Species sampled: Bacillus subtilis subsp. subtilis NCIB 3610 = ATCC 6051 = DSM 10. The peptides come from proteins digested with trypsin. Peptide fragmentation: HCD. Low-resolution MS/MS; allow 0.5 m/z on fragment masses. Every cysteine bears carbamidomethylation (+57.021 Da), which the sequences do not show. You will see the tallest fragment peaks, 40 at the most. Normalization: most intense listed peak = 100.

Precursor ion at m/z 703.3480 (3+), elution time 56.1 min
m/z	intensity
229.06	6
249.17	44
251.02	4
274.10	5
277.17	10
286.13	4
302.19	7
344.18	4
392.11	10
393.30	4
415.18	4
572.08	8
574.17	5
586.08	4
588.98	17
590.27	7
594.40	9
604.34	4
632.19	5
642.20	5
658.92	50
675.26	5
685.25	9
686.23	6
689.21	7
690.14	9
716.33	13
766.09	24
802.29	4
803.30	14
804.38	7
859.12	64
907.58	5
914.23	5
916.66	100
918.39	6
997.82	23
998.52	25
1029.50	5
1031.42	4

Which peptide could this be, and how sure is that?
IYDWVDERLDITPMWR, 0.99

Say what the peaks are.
249.17 a2
277.17 b2
344.18 y2-NH3
392.11 b3
572.08 y4-NH3
588.98 y4
594.40 y9^2
658.92 y10^2
690.14 y5
716.33 y11^2
766.09 y12^2
803.30 y6
804.38 y6 iso1
859.12 y13^2
916.66 y14^2
918.39 y7
997.82 y15^2
1031.42 y8

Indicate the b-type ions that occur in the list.
b2 and b3.

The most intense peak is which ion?
At m/z 916.66 the ion is y14^2, which denotes the last 14 residues (DWVDERLDITPMWR), charge 2+.

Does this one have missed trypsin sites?
Yes, 1; the enzyme did not cut after R8.